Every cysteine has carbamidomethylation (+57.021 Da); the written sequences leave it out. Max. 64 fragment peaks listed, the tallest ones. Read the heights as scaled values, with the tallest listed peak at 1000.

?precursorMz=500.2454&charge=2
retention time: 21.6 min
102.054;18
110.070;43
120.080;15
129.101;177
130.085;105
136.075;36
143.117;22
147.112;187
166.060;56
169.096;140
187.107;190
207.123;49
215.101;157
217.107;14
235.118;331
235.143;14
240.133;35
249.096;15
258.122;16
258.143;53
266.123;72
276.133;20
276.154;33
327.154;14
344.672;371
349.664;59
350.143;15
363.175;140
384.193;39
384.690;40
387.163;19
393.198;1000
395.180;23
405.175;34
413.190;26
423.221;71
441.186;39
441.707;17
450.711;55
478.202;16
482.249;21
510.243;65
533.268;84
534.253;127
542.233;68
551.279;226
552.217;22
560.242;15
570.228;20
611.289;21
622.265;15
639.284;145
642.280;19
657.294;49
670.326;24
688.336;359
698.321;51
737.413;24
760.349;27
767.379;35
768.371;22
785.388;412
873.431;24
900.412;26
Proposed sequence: VDPHQFEK (very high)
Theoretical neutral mass: 998.4821 Da | Error: -5.9 ppm | Share of listed intensity explained: 85% | Protein match: Peptidyl-dipeptidase Dcp (Fjoh_1608, A5FJI3) | Protein's organism: Flavobacterium johnsoniae | Order taken from the database: none
Peak annotations:
147.112,y1
276.154,y2
423.221,y3
551.279,y4
688.336,y5
344.672,y5^2
785.388,y6
393.198,y6^2
900.412,y7
450.711,y7^2
215.101,b2
129.101,y1-H2O
130.085,y1-NH3
258.143,y2-H2O
533.268,y4-H2O
534.253,y4-NH3
670.326,y5-H2O
767.379,y6-H2O
384.193,y6-H2O^2
441.707,y7-H2O^2
560.242,b5-NH3
187.107,a2
207.123,internal PH-CO
235.118,internal PH
266.123,internal HQ
276.133,internal QF
350.143,internal DPH
363.175,internal PHQ
387.163,internal QFE-H2O
405.175,internal QFE
413.190,internal HQF
478.202,internal DPHQ
510.243,internal PHQF
542.233,internal HQFE
639.284,internal PHQFE
102.054,imm. E
110.070,imm. H
120.080,imm. F

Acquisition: Species sampled: Flavobacterium johnsoniae UW101. Sample conditions: strain: UW101; material: soluble fraction; extract: SDS-PAGE gel bands, trypsin digest. For digestion, trypsin was used. Instrument used: Orbitrap Fusion Lumos.